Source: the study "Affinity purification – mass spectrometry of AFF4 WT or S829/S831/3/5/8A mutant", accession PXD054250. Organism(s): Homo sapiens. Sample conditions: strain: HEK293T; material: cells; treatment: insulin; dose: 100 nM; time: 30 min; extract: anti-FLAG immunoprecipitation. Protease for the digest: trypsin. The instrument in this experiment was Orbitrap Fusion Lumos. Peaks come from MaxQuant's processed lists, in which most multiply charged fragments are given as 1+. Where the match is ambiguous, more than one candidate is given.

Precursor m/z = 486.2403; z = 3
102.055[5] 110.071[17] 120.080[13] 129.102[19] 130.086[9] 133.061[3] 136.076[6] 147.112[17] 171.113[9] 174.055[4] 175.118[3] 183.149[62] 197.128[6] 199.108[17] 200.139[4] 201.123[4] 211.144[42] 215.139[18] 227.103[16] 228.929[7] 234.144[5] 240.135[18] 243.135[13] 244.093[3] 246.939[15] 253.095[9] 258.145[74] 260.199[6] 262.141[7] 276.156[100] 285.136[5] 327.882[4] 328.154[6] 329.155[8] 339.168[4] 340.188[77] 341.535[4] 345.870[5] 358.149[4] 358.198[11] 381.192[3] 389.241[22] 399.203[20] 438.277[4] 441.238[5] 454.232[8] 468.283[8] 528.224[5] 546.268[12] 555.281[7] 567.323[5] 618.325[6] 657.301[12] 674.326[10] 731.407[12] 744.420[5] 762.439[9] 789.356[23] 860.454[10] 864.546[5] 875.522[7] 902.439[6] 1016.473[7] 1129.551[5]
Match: TPELNLDQFHDK, 99%
Chemical formula: C64H97N17O22
Share of listed intensity explained: 37%
Cleavages seen: 10 of 11
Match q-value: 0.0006
Taxon: Homo sapiens
Order not fixed by the main ion series: T1-P2
Fragment matches: {"y1 +K": 147.112, "y2 +D": 262.141, "y3 +H": 399.203, "y4 +F": 546.268, "y5 +Q": 674.326, "y6 +D": 789.356, "y7 +L": 902.439, "y8 +N": 1016.473, "y9 +L": 1129.551, "b2 +TP": 199.108, "b3 +E": 328.154, "b4 +L": 441.238, "b5 +N": 555.281, "y1-H2O": 129.102, "y1-NH3": 130.086, "y3-H2O": 381.192, "y5-NH3": 657.301, "y5-NH3++": 329.155, "a2": 171.113, "int. PEL": 340.188, "int. PELN": 454.232, "int. DQFH": 528.224, "imm E": 102.055, "imm H": 110.071, "imm F": 120.080}